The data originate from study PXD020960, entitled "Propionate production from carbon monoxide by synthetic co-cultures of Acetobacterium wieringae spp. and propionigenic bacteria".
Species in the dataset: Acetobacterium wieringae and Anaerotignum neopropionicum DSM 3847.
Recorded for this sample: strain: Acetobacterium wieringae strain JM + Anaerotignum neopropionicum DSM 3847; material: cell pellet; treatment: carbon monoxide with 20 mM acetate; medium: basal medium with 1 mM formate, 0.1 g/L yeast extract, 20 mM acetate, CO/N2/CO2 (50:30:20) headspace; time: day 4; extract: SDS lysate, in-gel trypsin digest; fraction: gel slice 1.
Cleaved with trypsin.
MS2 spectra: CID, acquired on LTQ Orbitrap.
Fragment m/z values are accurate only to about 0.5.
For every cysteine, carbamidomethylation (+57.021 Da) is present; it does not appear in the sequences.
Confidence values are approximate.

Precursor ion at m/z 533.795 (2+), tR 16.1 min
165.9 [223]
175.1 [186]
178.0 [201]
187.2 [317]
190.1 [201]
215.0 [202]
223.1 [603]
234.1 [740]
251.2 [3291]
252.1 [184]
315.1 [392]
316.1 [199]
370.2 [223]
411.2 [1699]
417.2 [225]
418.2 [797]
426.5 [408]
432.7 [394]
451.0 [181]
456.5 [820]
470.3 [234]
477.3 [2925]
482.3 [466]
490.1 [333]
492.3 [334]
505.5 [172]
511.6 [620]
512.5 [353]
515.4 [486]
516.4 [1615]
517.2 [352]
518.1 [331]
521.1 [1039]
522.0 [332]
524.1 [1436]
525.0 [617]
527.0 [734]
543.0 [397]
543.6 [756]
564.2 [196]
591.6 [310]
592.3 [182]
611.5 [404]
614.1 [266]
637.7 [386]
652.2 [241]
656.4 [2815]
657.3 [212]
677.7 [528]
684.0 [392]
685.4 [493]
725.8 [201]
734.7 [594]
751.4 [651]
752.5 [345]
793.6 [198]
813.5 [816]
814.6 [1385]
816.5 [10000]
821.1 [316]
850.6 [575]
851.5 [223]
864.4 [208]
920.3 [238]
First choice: IHCISPAIR, probability 99%
Modifications: only the fixed ones; Molecular formula: C46H79N15O12S; Calculated mass: 1065.5753 Da; Share of listed intensity explained: 49%
Peak annotations:
* 175.1 = y1
* 223.1 = a2
* 251.2 = b2
* 411.2 = b3
* 456.5 = y4
* 477.3 = y8(2+)
* 611.5 = b5
* 656.4 = y6
* 657.3 = y6+i
* 816.5 = y7